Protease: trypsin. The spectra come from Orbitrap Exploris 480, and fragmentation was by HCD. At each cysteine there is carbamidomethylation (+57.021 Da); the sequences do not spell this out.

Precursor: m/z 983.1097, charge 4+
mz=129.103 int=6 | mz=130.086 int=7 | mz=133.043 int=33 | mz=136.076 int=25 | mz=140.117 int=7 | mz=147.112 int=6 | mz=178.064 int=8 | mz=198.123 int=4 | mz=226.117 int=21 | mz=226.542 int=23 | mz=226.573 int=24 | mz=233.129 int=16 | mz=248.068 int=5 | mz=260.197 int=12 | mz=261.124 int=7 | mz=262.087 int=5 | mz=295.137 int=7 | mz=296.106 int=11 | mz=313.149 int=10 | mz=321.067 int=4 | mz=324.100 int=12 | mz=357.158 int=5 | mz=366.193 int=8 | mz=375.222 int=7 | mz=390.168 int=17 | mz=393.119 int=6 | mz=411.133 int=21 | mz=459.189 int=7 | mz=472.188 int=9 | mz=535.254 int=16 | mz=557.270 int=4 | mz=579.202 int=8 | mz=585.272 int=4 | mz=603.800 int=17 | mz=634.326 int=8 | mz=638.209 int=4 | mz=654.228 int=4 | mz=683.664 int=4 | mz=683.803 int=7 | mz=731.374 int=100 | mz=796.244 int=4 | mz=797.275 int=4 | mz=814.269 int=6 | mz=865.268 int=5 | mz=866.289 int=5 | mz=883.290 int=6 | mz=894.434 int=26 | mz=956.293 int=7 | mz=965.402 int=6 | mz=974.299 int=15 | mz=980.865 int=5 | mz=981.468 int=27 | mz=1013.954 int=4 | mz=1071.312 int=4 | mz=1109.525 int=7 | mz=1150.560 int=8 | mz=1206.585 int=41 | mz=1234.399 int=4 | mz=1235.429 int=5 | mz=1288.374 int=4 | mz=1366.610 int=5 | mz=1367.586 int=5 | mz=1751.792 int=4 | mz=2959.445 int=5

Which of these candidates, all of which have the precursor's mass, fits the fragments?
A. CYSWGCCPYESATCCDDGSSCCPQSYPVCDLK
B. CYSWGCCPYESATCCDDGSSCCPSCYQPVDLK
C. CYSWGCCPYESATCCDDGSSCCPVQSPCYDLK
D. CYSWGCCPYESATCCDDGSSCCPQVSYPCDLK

A, peptide CYSWGCCPYESATCCDDGSSCCPQSYPVCDLK.

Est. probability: 99%
Ions assigned: 129.103 y1-H2O+; 130.086 y1-NH3+; 133.043 a1+; 136.076 imm Y; 147.112 y1+; 198.123 int(PQ-CO); 226.117 int(PQ); 233.129 int(PY-CO); 248.068 int(SC); 260.197 y2+; 261.124 int(PY); 262.087 int(TC); 295.137 int(PQS-H2O); 296.106 a2+; 313.149 int(PQS); 321.067 int(CC); 324.100 b2+; 357.158 int(PVC); 366.193 y6++; 375.222 y3+; 390.168 int(PYE); 393.119 b3-H2O+; 411.133 b3+; 472.188 int(PVCD); 535.254 y4+; 579.202 b4-H2O+; 585.272 int(PVCDL); 603.800 y10++; 634.326 y5+; 654.228 b5+; 683.803 y11++; 731.374 y6+; 796.244 b6-H2O+; 814.269 b6+; 894.434 y7+; 956.293 b7-H2O+; 974.299 b7+; 981.468 y8+; 1109.525 y9+; 1206.585 y10+; 1234.399 b9+; 1366.610 y11+